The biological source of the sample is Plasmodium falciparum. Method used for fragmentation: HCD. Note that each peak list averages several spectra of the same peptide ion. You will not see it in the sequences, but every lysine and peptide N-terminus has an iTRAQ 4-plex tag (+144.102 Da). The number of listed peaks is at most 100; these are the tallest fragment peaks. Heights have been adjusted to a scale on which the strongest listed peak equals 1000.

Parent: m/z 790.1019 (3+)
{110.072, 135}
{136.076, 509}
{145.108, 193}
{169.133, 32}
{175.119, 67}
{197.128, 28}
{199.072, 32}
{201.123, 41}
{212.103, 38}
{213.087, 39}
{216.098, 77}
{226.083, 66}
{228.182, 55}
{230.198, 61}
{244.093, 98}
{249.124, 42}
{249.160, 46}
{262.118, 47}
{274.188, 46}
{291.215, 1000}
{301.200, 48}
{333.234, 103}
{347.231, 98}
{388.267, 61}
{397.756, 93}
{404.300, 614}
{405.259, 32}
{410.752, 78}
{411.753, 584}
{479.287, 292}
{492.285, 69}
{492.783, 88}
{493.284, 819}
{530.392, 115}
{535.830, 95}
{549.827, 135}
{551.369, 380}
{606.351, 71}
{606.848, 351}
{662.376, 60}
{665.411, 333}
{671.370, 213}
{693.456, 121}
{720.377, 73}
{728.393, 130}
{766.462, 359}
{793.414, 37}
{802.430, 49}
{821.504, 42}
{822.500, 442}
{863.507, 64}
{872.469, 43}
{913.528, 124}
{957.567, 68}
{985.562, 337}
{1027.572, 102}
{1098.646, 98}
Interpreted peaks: y1+ 291.215, b5++ 493.284, y2+ 404.300, b4++ 411.753, immonium Y 136.076, b4+ 822.500, y3+ 551.369, y5+ 766.462, b7++ 606.848, b5+ 985.562, y4+ 665.411, b8++ 671.370, cleaved tag 145.108, b6++ 549.827, b9++ 728.393, y6+ 913.528, b3+ 693.456, b2+ 530.392, y7+ 1027.572, int NE 244.093, b6+ 1098.646, b3++ 347.231, int TN 216.098, a5+ 957.567, int NE-H2O 226.083, int NF 262.118, y1-NH3+ 274.188, int FT 249.124, b10-NH3++ 793.414
Top candidate: KIYEYINENFTNFIK
Estimated confidence: almost certain, 99%
Formula: C104[13C]9H170N23[15N]3O29 | Calculated mass: 2367.2840 Da | Bond coverage: 13 of 14 | Order not fixed by the main ion series: K1-I2